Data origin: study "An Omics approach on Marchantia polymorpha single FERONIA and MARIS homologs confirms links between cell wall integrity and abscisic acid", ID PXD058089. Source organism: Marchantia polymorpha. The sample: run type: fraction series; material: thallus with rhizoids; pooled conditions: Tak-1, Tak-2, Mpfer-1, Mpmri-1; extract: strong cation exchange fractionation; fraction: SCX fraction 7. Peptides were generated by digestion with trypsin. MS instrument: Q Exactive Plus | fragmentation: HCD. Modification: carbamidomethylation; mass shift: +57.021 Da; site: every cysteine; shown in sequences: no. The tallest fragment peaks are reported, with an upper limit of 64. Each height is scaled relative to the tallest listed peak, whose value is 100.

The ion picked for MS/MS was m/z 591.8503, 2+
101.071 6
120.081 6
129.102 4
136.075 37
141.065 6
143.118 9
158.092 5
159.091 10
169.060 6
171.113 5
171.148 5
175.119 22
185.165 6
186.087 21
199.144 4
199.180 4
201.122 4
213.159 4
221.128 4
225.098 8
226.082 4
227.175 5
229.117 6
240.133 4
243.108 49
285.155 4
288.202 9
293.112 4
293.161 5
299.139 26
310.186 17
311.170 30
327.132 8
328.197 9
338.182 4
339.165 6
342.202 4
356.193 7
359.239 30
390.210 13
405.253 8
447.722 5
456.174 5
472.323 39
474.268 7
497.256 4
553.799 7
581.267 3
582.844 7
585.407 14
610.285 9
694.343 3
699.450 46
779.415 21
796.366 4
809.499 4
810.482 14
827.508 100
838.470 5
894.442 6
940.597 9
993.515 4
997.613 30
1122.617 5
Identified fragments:
- 101.071: imm. Q
- 143.118: internal GI-CO
- 158.092: a2
- 169.060: b2-NH3
- 171.113: internal GI
- 175.119: y1
- 186.087: b2
- 199.180: internal IL-CO
- 225.098: b3-H2O
- 226.082: b3-NH3
- 227.175: internal IL
- 243.108: b3
- 285.155: internal NGI
- 288.202: y2
- 328.197: a4
- 338.182: b4-H2O
- 339.165: b4-NH3
- 356.193: b4
- 359.239: y3
- 472.323: y4
- 581.267: b6-NH3
- 582.844: p-H2O 2+
- 585.407: y5
- 699.450: y6
- 810.482: y7-NH3
- 827.508: y7
- 940.597: y8
- 997.613: y9
Best match: ANGIQNILALR
Estimated confidence: secure
PTMs: none; Theoretical neutral mass: 1181.6881 Da; Bonds covered: 9 of 10; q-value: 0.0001; Order not shown by the fragments: A1-N2